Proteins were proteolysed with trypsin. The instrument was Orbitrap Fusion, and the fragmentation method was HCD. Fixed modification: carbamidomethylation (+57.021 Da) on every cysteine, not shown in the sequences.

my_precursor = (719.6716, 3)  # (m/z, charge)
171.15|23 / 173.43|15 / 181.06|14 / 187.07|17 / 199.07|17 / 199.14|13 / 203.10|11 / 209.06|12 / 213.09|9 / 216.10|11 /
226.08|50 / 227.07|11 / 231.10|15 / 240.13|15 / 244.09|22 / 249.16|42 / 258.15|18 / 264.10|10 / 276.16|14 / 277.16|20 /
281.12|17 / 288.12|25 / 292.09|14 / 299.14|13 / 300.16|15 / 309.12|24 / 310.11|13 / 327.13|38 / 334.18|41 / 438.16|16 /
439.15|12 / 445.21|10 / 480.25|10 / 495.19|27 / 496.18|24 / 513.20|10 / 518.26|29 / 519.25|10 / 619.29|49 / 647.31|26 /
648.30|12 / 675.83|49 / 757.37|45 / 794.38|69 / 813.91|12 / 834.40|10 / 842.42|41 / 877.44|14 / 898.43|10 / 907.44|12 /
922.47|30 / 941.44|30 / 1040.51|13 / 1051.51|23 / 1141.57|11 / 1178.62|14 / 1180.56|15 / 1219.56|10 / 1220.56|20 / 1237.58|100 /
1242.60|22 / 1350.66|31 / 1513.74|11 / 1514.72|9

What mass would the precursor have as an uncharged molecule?
The m/z less the proton mass (1.00728), all multiplied by 3, is 2155.993 Da.

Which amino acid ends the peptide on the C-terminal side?
K, that is, lysine.

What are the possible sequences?
ENTEGLYIGEEKFENQEK
ID confidence: very high
Not ruled out: none

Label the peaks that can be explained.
{"276.16": "y2", "518.26": "y4", "647.31": "y5", "794.38": "y6", "922.47": "y7", "1051.51": "y8", "1180.56": "y9", "1237.58": "y10", "619.29": "y10++", "1350.66": "y11", "675.83": "y11++", "1513.74": "y12", "757.37": "y12++", "813.91": "y13++", "842.42": "y14++", "244.09": "b2", "941.44": "b16++", "258.15": "y2-H2O", "1219.56": "y10-H2O", "1220.56": "y10-NH3", "898.43": "y15-NH3++", "226.08": "b2-H2O", "227.07": "b2-NH3", "327.13": "b3-H2O", "513.20": "b5-H2O", "216.10": "a2", "187.07": "internal EG", "203.10": "internal TE-CO", "213.09": "internal TE-H2O", "231.10": "internal TE", "249.16": "internal LY-CO", "277.16": "internal LY", "288.12": "internal TEG", "300.16": "internal EGL", "334.18": "internal GLY"}